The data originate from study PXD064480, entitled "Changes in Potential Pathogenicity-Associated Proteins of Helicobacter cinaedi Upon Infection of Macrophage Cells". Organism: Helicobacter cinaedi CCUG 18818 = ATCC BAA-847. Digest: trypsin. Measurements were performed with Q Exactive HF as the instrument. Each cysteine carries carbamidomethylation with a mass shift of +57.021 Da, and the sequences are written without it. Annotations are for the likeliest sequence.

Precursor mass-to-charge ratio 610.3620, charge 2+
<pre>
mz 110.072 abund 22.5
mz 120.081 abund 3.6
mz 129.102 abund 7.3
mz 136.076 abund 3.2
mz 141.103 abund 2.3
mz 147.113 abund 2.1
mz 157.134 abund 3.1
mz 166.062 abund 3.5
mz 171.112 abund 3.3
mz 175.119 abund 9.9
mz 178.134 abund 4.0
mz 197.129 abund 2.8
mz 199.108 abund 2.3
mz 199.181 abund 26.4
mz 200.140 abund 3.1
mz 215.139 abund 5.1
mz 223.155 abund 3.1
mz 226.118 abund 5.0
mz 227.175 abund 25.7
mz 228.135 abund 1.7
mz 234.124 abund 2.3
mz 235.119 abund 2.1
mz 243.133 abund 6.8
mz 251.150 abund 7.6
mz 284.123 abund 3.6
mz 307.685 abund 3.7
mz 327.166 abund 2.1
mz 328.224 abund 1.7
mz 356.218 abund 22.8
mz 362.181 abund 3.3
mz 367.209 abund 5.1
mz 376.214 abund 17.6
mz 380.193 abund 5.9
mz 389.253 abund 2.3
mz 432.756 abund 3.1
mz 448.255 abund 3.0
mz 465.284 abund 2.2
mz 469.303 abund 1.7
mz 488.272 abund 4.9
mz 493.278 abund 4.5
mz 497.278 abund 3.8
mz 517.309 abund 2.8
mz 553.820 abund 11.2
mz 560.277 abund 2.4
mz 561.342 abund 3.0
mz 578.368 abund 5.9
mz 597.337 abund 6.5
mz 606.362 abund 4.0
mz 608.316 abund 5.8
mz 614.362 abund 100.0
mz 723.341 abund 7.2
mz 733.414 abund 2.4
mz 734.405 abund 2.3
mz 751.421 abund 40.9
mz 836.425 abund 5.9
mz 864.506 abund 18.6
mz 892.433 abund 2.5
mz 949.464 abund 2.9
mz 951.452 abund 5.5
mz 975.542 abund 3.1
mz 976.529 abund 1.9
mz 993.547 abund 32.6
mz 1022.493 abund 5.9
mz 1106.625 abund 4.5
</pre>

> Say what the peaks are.
614.362 = y5, 751.421 = y6, 993.547 = y8, 199.181 = a2, 227.175 = b2, 356.218 = b3, 110.072 = imm(H), 864.506 = y7, 376.214 = y6 2+, 553.820 = y9 2+, 175.119 = y1, 251.150 = IH internal, 243.133 = LE internal, 597.337 = y5-NH3, 380.193 = EIH internal, 578.368 = a5, 215.139 = TL internal, 367.209 = y6-H2O 2+, 226.118 = PQ internal, 488.272 = y8-H2O 2+, 493.278 = LEIH internal, 1106.625 = y9, 606.362 = b5, 497.278 = y8 2+, 307.685 = y5 2+, 362.181 = EIH-H2O internal, 975.542 = y8-H2O, 223.155 = IH-CO internal, 432.756 = y7 2+, 197.129 = TL-H2O internal, 517.309 = y4, 733.414 = y6-H2O, 389.253 = y3, 327.166 = PQT internal, 235.119 = HP internal, 976.529 = y8-NH3, 469.303 = b4, 328.224 = a3

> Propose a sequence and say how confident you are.
ILEIHPQTLR
Certainty: 99%